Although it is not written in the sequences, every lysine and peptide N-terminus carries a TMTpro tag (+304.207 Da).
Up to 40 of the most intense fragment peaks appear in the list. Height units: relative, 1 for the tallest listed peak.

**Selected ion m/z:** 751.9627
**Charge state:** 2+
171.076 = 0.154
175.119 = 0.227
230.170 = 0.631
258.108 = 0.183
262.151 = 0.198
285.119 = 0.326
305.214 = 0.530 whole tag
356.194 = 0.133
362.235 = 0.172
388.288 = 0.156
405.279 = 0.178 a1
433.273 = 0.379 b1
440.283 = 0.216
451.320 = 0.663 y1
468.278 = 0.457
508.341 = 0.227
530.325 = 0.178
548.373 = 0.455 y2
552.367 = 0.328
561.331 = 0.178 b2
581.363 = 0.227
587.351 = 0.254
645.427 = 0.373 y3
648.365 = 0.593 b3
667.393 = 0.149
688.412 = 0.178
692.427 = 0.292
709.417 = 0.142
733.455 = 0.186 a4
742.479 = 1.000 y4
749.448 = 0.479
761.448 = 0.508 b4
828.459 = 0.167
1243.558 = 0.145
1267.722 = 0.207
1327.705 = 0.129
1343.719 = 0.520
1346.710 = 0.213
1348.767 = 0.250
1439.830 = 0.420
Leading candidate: QQSLPPPK - secure
PTMs: only the fixed ones | Monoisotopic mass: 1501.9114 Da | Error: -0.3 ppm | Intensity explained: 41% | Cleavages seen: 7 of 7 | From protein: LIM and calponin homology domains-containing protein 1 (Limch1, Q3UH68) | Protein's organism: Mus musculus | Order not fixed by the main ion series: none

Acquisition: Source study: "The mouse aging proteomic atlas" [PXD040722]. The sample comes from Mus musculus. The sample: strain: C57BL/6J; genotype: wild type; mixed in run: ages 6, 15, 24 and 30 months. Digestion of the proteins employed trypsin. The data come from Orbitrap Fusion Lumos.